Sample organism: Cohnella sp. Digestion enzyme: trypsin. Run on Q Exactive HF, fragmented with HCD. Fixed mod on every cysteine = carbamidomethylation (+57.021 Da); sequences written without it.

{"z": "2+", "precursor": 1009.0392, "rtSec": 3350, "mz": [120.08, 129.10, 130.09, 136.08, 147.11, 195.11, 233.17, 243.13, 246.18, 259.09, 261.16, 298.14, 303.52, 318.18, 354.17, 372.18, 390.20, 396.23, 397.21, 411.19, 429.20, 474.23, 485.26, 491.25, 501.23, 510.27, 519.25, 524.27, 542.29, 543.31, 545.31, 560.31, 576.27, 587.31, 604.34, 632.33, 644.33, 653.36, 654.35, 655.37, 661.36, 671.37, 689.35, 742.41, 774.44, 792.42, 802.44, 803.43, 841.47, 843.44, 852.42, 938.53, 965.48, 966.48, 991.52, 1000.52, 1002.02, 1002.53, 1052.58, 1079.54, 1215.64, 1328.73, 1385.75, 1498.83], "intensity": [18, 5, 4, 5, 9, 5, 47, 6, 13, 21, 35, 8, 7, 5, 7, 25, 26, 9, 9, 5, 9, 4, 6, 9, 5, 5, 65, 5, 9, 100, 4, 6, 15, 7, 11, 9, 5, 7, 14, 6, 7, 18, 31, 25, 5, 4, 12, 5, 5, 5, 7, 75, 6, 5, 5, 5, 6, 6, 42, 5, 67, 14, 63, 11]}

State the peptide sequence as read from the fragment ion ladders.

The neutral mass of the precursor (m/z 1009.0392, 2+) is 2016.064 Da.

y ions in order from the C-terminus, measured from water plus a proton (19.018):
y1 147.11: +128.09 = K
y2 246.18: +99.07 = V
y? 543.31: +297.13 = unidentified residues
y? 671.37: +128.06 = Q
y? 742.41: +71.04 = A
y? 938.53: +196.12 = maybe P + V; order not shown
y? 1052.58: +114.05 = N
y? 1215.64: +163.06 = Y
y? 1328.73: +113.09 = L/I
y? 1385.75: +57.02 = G
y? 1498.83: +113.08 = L/I
Remaining mass between the last y ion and MH+: 518.24 = unidentified residues

Here is the b series, read from the N-terminus and starting from a proton (1.007):
b2 261.16: +260.15 = maybe F + L/I; order not shown
b3 390.20: +129.04 = E
b4 519.25: +129.05 = E
b5 632.33: +113.08 = L/I
b6 689.35: +57.02 = G
b7 802.44: +113.09 = L/I
b9 1079.54: +277.10 = maybe N + Y; order not shown

The steps fix {260.15}EELGLYN{196.12}AQ{297.13}VK, where a mass stands for residues that they leave open. Any L could be I.

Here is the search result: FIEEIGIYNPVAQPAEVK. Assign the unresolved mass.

260.15 = FI (calculated 260.152)
196.12 = PV (calculated 196.121)
297.13 = PAE (calculated 297.132)
Its calculated mass is 2016.057 Da, and the precursor gives 2016.064.

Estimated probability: 99%
Labelled peaks: 543.31 y5; 938.53 y9; 1215.64 y11; 519.25 b4; 1385.75 y13; 233.17 a2; 1052.58 y10; 261.16 b2; 689.35 b6; 390.20 b3; 742.41 y7; 372.18 int(IEE); 259.09 int(EE); 671.37 y6; 120.08 immonium F; 654.35 y6-NH3; 1328.73 y12; 246.18 y2; 802.44 b7; 1498.83 y14; 604.34 a5; 632.33 b5; 491.25 a4; 147.11 y1; 396.23 int(PVAQ); 429.20 int(EEIG); 397.21 int(PAEV); 298.14 int(PAE); 354.17 int(IEE-H2O); 653.36 y6-H2O; 661.36 a6; 243.13 int(IE); 485.26 int(IEEI); 136.08 immonium Y; 774.44 a7; 1000.52 precursor-NH3 2+; 1079.54 b9; 501.23 b4-H2O; 129.10 y1-H2O; 130.09 y1-NH3